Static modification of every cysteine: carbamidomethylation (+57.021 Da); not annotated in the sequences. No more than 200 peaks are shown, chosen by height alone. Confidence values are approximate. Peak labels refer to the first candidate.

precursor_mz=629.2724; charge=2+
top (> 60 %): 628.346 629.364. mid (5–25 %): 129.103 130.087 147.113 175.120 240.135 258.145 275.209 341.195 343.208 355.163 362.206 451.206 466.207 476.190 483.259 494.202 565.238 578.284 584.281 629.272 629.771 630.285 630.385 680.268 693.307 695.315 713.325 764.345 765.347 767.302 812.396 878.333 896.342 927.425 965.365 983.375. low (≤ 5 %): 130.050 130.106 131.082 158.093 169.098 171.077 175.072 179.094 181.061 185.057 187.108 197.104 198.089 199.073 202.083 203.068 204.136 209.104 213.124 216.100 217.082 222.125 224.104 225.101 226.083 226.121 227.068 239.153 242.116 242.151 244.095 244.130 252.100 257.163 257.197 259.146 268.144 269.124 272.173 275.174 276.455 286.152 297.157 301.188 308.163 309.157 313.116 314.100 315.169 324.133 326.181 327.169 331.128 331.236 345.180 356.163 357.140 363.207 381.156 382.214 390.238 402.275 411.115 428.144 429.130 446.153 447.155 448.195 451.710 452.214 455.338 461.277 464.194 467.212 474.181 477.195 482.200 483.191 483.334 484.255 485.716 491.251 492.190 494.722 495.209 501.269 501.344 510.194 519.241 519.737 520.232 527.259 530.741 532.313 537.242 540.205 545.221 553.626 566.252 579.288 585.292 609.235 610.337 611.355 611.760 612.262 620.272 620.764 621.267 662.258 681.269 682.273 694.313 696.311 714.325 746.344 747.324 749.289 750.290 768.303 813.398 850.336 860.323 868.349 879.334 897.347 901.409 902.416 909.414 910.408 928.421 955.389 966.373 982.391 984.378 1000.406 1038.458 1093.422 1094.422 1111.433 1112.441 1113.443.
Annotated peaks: 147.113 y1 +K, 275.174 y2 +Q, 362.206 y3 +S, 491.251 y4 +E, 578.284 y5 +S, 693.307 y6 +D, 764.345 y7 +A, 901.409 y8 +H, 451.206 y8++, 494.722 y9++ +S, 199.073 b2 +[-17.0265]-QS, 357.140 b4 +AS, 494.202 b5 +H, 565.238 b6 +A, 680.268 b7 +D, 767.302 b8 +S, 896.342 b9 +E, 983.375 b10 +S, 492.190 b10++, 1111.433 b11 +Q, 129.103 y1-H2O, 130.087 y1-NH3, 257.163 y2-H2O, 258.145 y2-NH3, 345.180 y3-NH3, 746.344 y7-H2O, 747.324 y7-NH3, 485.716 y9-H2O++, 181.061 b2-H2O, 252.100 b3-H2O, 476.190 b5-H2O, 662.258 b7-H2O, 749.289 b8-H2O, 878.333 b9-H2O, 965.365 b10-H2O, 483.191 b10-H2O++, 1093.422 b11-H2O, 1094.422 b11-NH3, 171.077 a2, 242.116 a3, 466.207 a5, 537.242 a6, 868.349 a9, 620.272 p-H2O++, 620.764 p-NH3++, 629.272 p++, 175.072 internal DS-CO, 185.057 internal DS-H2O, 197.104 internal SH-CO, 198.089 internal SQ-H2O, 203.068 internal DS, 209.104 internal HA, 216.100 internal SQ, 217.082 internal SE, 225.101 internal SH, 324.133 internal HAD, 130.106 y1-H2O iso1, 259.146 y2-NH3 iso1, 363.207 y3 iso1, 451.710 y8++ iso1, 452.214 y8++ iso2, 467.212 a5 iso1, 477.195 b5-H2O iso1, 495.209 b5 iso1, 579.288 y5 iso1, 621.267 p-NH3++ iso1, 629.771 p++ iso1, 681.269 b7 iso1, 682.273 b7 iso2, 694.313 y6 iso1, 750.290 b8-H2O iso1, 765.347 y7 iso1, 768.303 b8 iso1, 879.334 b9-H2O iso1, 897.347 b9 iso1, 902.416 y8 iso1, 966.373 b10-H2O iso1, 984.378 b10 iso1, 1112.441 b11 iso1, 1113.443 b11 iso2
Putative peptide: [-17.0265]-QSASHADSESQK, probability 99%
Molecular formula: C49H76N16O23; Theoretical neutral mass: 1256.5269 Da; Mass error: +2.6 ppm; Intensity explained: 45%; Bond coverage: 10 of 11; Residues whose order the peaks leave open: Q1-S2

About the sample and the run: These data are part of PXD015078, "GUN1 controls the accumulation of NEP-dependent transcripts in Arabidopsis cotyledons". Organism: Arabidopsis thaliana. Experimental condition: strain: Col-0; genotype: wild type; material: seedlings (cotyledons); treatment: none (no lincomycin); time: 6 days after sowing; extract: soluble protein fraction. Proteolysis was carried out with trypsin. The peptides were measured on Q Exactive.